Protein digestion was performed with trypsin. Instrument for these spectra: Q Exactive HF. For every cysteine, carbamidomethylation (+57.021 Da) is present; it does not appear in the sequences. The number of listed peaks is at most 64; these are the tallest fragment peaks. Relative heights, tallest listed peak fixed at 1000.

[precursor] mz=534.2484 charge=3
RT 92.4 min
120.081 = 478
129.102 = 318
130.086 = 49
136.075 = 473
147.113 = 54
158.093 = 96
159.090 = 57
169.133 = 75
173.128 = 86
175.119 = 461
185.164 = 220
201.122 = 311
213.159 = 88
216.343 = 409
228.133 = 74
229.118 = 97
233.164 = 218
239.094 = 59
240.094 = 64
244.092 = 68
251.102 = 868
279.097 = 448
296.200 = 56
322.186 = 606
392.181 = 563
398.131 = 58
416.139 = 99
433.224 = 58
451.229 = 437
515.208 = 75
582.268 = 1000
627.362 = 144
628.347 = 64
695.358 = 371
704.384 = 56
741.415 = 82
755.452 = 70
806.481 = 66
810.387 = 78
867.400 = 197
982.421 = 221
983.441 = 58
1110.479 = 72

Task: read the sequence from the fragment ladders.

The precursor, m/z 534.2484 with charge state 3+, has neutral mass 1599.723 Da.

The y ladder begins at 19.018 (water plus a proton) and is read from the C-terminus:
y1 175.119: +156.101 = R
y2 322.186: +147.067 = F
y3 451.229: +129.043 = E
y4 582.268: +131.039 = M
y5 695.358: +113.090 = L/I
y6 810.387: +115.029 = D
y7 867.400: +57.013 = G
y8 982.421: +115.021 = D
y9 1110.479: +128.058 = Q
Delta mass, final y ion to intact peptide (MH+): 490.25 = a gap, left open

b ions, from the N-terminus, starting at a proton (1.007):
b2 279.097: +278.090 = possibly D + Y, or F + M, or M + M(+15.99)
b3 392.181: +113.084 = L/I

Across the two ladders, b 392.181 to the complement of y 1110.479: 99.08 = V

Putting the steps together: <gap 278.090>LVQDGDLMEFR. This is not a full sequence. Mass does not tell L from I, so L stands for either.

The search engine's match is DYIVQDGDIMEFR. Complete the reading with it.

DY accounts for the 278.090 gap (calc. 278.090).
Peptide mass: 1599.724 Da (calculated).

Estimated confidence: very strong
Peak annotations: 582.268 y4, 251.102 a2, 322.186 y2, 392.181 b3, 120.081 Imm-F, 136.075 Imm-Y, 175.119 y1, 279.097 b2, 451.229 y3, 695.358 y5, 201.122 int DI-CO, 982.421 y8, 185.164 int IV-CO, 867.400 y7, 416.139 int QDGD, 229.118 int DI, 158.093 y1-NH3, 213.159 int IV, 810.387 y6, 228.133 int VQ, 1110.479 y9, 244.092 int QD, 433.224 y3-H2O